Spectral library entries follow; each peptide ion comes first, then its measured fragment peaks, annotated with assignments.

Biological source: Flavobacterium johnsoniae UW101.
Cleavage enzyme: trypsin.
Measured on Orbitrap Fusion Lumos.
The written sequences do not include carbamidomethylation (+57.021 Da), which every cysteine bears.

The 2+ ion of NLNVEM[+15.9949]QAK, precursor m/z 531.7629
110.071 : 4, 129.101 : 9 = y(1)-H2O, 141.102 : 4, 147.112 : 14 = y(1), 155.117 : 10, 159.099 : 8,
172.131 : 4, 173.091 : 4, 175.118 : 9, 183.112 : 19, 186.123 : 4, 200.138 : 100 = a(2),
201.086 : 7, 201.097 : 5, 211.107 : 7 = b(2)-NH3, 216.120 : 10, 218.149 : 19 = y(2), 226.081 : 5,
228.133 : 39 = b(2), 244.092 : 8, 269.124 : 4, 289.186 : 12, 297.118 : 16, 308.123 : 5,
315.129 : 22, 321.155 : 4, 325.149 : 4 = b(3)-NH3, 328.197 : 6 = y(3)-H2O, 329.181 : 4 = y(3)-NH3, 338.182 : 6,
342.176 : 8 = b(3), 346.207 : 7 = y(3), 374.141 : 12, 386.165 : 6, 403.228 : 7, 418.199 : 5 = y(7)(2+),
427.204 : 9, 429.243 : 5 = y(4)-CH4SO, 451.264 : 12, 482.191 : 5, 493.241 : 12 = y(4), 514.260 : 34,
515.245 : 5, 522.705 : 5, 538.258 : 4, 548.244 : 4, 558.286 : 11 = y(5)-CH4SO, 566.255 : 9,
604.273 : 4 = y(5)-H2O, 622.283 : 26 = y(5), 633.333 : 7, 651.343 : 33, 657.354 : 12 = y(6)-CH4SO, 679.338 : 7,
721.351 : 27 = y(6), 731.337 : 5, 754.370 : 6, 771.396 : 43 = y(7)-CH4SO, 814.402 : 5, 818.368 : 9 = y(7)-NH3,
835.393 : 59 = y(7), 892.412 : 4, 894.463 : 10, 958.462 : 17
Confidence: very high

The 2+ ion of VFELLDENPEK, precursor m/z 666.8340
118.761 : 3, 119.423 : 4, 120.080 : 34 = immonium F, 125.965 : 4, 129.102 : 14 = y(1)-H2O, 136.075 : 10,
154.097 : 46, 168.920 : 6, 175.118 : 20, 182.092 : 100, 183.148 : 8, 188.762 : 5,
197.128 : 7, 205.605 : 5, 211.143 : 9, 215.138 : 8, 215.928 : 5, 219.148 : 47 = a(2),
227.102 : 9, 243.835 : 5, 247.143 : 38 = b(2), 258.144 : 6 = y(2)-H2O, 267.095 : 5, 277.118 : 11,
281.159 : 19, 354.795 : 6, 369.110 : 9, 373.207 : 36 = y(3), 376.184 : 10 = b(3), 386.424 : 6,
390.200 : 8 = int FEL, 397.105 : 15, 419.974 : 7, 480.328 : 8, 487.249 : 11 = y(4), 542.235 : 6,
616.290 : 17 = y(5), 631.382 : 7, 731.317 : 29 = y(6), 731.387 : 8, 772.376 : 7, 844.404 : 18 = y(7),
859.498 : 81, 896.409 : 8, 909.030 : 20, 909.534 : 25, 939.480 : 7 = y(8)-H2O, 957.481 : 19 = y(8),
959.610 : 8, 987.589 : 9, 1024.149 : 6, 1086.523 : 21 = y(9), 1126.603 : 7, 1238.667 : 25
Confidence: very high

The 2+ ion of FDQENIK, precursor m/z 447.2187
101.070 : 3 = immonium Q, 120.080 : 100 = immonium F, 129.101 : 4 = y(1)-H2O, 130.085 : 4 = y(1)-NH3, 133.060 : 1, 147.112 : 7 = y(1),
191.117 : 4, 200.138 : 2, 217.096 : 11, 226.081 : 1, 233.164 : 2, 235.107 : 12 = a(2),
241.081 : 2, 244.092 : 9 = int DQ, 258.107 : 3 = int QE, 260.196 : 4 = y(2), 263.101 : 6 = b(2), 354.139 : 2 = int QEN-H2O,
355.123 : 6 = int DQE-H2O, 357.211 : 3 = y(3)-NH3, 372.150 : 5 = int QEN, 373.134 : 4 = int DQE, 374.238 : 8 = y(3), 423.186 : 1,
439.228 : 1, 440.212 : 3, 452.140 : 1, 467.223 : 2, 470.150 : 3, 485.233 : 2 = int QENI,
485.270 : 4 = y(4)-H2O, 487.176 : 8 = int DQEN, 503.280 : 8 = y(4), 555.239 : 1, 572.265 : 1, 596.303 : 1,
600.260 : 4, 613.328 : 6 = y(5)-H2O, 614.312 : 15 = y(5)-NH3, 631.338 : 14 = y(5), 633.280 : 2, 711.328 : 1,
728.354 : 2 = y(6)-H2O, 729.340 : 4 = y(6)-NH3, 746.364 : 29 = y(6), 780.348 : 1
Confidence: very high